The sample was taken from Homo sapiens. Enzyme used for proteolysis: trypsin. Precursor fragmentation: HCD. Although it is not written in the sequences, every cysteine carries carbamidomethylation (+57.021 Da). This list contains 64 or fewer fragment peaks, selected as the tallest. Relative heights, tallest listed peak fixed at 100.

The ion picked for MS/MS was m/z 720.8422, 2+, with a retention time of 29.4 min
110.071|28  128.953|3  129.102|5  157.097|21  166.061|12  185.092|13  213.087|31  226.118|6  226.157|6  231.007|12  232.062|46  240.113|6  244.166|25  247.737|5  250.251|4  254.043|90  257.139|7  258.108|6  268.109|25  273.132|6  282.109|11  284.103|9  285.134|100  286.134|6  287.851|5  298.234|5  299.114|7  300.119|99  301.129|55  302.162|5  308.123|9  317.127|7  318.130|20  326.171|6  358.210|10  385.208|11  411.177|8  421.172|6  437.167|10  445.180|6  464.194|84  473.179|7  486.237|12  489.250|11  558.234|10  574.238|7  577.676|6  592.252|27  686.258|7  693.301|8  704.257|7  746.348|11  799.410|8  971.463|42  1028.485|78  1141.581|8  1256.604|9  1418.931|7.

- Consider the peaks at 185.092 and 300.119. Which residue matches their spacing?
  The gap amounts to 115.027; the matching residue is aspartate (D) at residue mass 115.027.

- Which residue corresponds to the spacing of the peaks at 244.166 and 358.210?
  Spacing 114.044 -> asparagine (N), residue mass 114.043.

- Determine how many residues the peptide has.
  A total of 13 residues.

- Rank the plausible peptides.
  SPDLGPQEQMNPK
Reliability: almost certain

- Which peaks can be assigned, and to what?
  244.166 is y2, 358.210 is y3, 489.250 is y4, 746.348 is y6, 971.463 is y8, 486.237 is y8(2+), 1028.485 is y9, 1256.604 is y11, 185.092 is b2, 300.119 is b3, 129.102 is y1-18, 226.157 is y2-18, 282.109 is b3-18, 157.097 is a2, 326.171 is int PDL

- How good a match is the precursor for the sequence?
  theoretical_mz=720.8430; error=-1.1 ppm.

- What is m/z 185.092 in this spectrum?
  m/z 185.092 is identified as b2, representing the first 2 residues (SP), charge 1+.

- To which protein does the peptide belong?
  Zinc finger and SCAN domain-containing protein 29 (ZSCAN29, Q8IWY8), residues 153 to 165.

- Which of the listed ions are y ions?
  y2, y3, y4, y6, y8, y9 and y11.